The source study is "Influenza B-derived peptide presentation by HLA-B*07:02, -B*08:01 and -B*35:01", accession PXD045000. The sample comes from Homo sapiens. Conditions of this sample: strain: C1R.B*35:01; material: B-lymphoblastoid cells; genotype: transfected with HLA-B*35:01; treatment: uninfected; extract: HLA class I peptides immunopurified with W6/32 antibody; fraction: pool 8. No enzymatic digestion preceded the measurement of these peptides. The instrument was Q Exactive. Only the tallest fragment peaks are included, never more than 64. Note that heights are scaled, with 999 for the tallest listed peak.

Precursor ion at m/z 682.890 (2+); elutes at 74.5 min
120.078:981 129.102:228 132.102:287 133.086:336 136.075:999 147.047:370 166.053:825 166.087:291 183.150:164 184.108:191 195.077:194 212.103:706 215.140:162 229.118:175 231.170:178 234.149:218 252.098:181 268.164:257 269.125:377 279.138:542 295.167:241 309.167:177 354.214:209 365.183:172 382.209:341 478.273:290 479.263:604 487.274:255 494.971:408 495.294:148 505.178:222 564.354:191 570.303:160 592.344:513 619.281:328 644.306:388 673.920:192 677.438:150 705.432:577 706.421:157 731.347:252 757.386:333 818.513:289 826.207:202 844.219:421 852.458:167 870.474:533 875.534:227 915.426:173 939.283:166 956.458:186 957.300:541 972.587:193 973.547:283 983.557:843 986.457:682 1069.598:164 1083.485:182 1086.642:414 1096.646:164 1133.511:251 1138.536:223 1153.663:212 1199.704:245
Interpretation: NPGLILLHDILM[+15.9949] (99%)
Calculated monoisotopic mass: 1363.7534 Da; Matched intensity: 43%; Backbone bonds with an ion: 9 of 11; Protein: TBC1 domain family member 15 (TBC1D15, Q8TC07); Protein positions: 430-441; Neutral mass: 1363.765 Da
Marked peaks: y1 = 166.053, y2 = 279.138, y5 = 644.306, y6 = 757.386, y7 = 870.474, y8 = 983.557, y9 = 1096.646, y10 = 1153.663, b2 = 212.103, b3 = 269.125, b4 = 382.209, b5 = 495.294, b9 = 973.547, b9^2 = 487.274, b10 = 1086.642, b11 = 1199.704, y2-CH4SO = 215.140, y7-H2O = 852.458, b2-NH3 = 195.077, b3-NH3 = 252.098, b4-NH3 = 365.183, b10-NH3 = 1069.598, a2 = 184.108, a4 = 354.214, internal-PGL = 268.164, internal-LLHD = 479.263